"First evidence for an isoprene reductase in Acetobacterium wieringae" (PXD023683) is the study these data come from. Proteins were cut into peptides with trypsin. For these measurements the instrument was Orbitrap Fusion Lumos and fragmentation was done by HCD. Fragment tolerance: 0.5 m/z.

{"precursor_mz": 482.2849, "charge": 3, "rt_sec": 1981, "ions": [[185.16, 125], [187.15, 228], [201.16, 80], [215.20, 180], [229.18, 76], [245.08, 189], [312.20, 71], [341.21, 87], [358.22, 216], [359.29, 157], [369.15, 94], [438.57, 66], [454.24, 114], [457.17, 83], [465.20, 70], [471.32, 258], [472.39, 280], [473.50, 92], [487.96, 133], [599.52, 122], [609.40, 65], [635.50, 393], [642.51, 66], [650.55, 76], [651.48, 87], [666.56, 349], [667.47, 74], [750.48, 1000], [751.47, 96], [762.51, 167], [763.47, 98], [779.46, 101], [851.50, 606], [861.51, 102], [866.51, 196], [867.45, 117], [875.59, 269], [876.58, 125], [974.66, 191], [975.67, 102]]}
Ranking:
1) IDEIVLYKPLNK (prob. 0.99)
PTMs: none
Calculated mass: 1443.8337 Da
Matched intensity: 32%
Bond coverage: 6 of 11
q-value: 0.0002
Precursor neutral mass: 1443.833 Da
Explained peaks: y5 599.52, y6 762.51, y7 875.59, y7++ 438.57, y11++ 666.56, b2 229.18, b3 358.22, a2 201.16, y4-NH3 or b4-NH3 454.24, y4 or b4 471.32, y8++ or b8++ 487.96, y8 or b8 974.66, y6 iso1 763.47, y7 iso1 876.58